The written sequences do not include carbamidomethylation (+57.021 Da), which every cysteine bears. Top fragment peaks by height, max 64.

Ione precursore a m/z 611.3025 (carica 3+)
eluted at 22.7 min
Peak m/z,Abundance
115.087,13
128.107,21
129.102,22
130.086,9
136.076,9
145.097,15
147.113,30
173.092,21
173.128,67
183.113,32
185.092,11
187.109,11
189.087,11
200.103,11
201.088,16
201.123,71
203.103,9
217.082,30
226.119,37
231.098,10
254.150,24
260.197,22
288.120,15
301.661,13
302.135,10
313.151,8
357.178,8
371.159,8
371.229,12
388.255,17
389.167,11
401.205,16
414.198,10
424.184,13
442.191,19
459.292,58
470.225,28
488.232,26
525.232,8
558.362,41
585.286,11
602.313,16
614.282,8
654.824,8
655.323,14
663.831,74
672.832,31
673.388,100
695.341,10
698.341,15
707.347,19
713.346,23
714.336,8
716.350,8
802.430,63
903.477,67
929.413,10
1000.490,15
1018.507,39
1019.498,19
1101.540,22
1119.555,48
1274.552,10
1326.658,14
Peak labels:
m/z 147.113: y1 +K
m/z 260.197: y2 +L
m/z 388.255: y3 +Q
m/z 459.292: y4 +A
m/z 558.362: y5 +V
m/z 673.388: y6 +D
m/z 802.430: y7 +E
m/z 903.477: y8 +T
m/z 1018.507: y9 +D
m/z 1119.555: y10 +T
m/z 672.832: y12^2 +PQ
m/z 716.350: y13^2 +S
m/z 201.123: b2 +VT
m/z 401.205: b4 +AE
m/z 488.232: b5 +S
m/z 585.286: b6 +P
m/z 713.346: b7 +Q
m/z 929.413: b9 +TD
m/z 1274.552: b12 +TED
m/z 129.102: y1-H2O
m/z 130.086: y1-NH3
m/z 371.229: y3-NH3
m/z 1000.490: y9-H2O
m/z 1101.540: y10-H2O
m/z 1326.658: y12-H2O
m/z 663.831: y12-H2O^2
m/z 707.347: y13-H2O^2
m/z 183.113: b2-H2O
m/z 254.150: b3-H2O
m/z 470.225: b5-H2O
m/z 695.341: b7-H2O
m/z 173.128: a2
m/z 145.097: internal-TA-CO
m/z 173.092: internal-TA
m/z 185.092: internal-SP
m/z 189.087: internal-ES-CO
m/z 200.103: internal-AQ
m/z 201.088: internal-AE
m/z 203.103: internal-TE-CO
m/z 217.082: internal-ES
m/z 226.119: internal-PQ
m/z 231.098: internal-TE
m/z 288.120: internal-AES
m/z 302.135: internal-TAE
m/z 313.151: internal-SPQ
m/z 389.167: internal-TAES
m/z 414.198: internal-SPQT
m/z 442.191: internal-ESPQ
ID: VTAESPQTDTEDVAQLK (confidence 99%)
PTMs: none
Monoisotopic mass: 1830.8847 Da
Share of listed intensity explained: 87%
Observed mass: 1830.886 Da
Order taken from the database: V1-T2, A3-E4

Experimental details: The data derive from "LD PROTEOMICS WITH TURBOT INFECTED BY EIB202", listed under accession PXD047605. Source species: Scophthalmus maximus. Conditions of this sample: material: liver lipid droplets; time: 48 hours post-injection; treatment: PBS injection (control). Digestion of the proteins employed trypsin. The peptide ions were fragmented by HCD; the mass spectrometer was Q Exactive HF.